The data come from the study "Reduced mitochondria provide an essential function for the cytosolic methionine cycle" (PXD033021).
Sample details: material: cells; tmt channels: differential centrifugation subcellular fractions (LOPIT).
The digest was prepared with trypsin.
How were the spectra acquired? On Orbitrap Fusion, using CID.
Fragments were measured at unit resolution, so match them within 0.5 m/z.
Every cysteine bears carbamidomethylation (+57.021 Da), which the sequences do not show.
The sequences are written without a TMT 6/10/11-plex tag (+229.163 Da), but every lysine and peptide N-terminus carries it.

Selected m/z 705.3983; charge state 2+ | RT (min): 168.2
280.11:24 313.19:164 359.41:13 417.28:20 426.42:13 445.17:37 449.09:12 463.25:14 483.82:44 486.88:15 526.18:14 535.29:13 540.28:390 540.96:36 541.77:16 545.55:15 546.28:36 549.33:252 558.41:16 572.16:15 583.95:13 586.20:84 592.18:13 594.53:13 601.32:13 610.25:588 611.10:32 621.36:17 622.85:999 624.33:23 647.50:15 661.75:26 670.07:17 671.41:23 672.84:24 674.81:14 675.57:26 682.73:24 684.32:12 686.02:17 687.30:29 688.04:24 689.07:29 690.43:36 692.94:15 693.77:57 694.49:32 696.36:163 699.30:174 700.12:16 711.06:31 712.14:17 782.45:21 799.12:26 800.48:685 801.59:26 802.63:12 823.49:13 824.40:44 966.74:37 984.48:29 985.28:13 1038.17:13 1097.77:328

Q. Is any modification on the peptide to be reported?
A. No modifications to list.

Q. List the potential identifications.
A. EQVLTPSLFF 99%

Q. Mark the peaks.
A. b5 (800.48) | y5 (610.25) | b8 (1097.77) | b4 (699.30) | y2 (313.19) | precursor-H2O²⁺ (696.36) | b3 (586.20) | y7 (824.40) | y5 isotope (611.10) | b7 (984.48) | b5 isotope (801.59) | a4 (671.41) | b5-H2O (782.45) | b4 isotope (700.12) | b7 isotope (985.28)

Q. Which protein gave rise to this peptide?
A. Linear gramicidin synthase subunit C (PAPYR_2616, A0ABQ8UQN4), residues 4239 to 4248.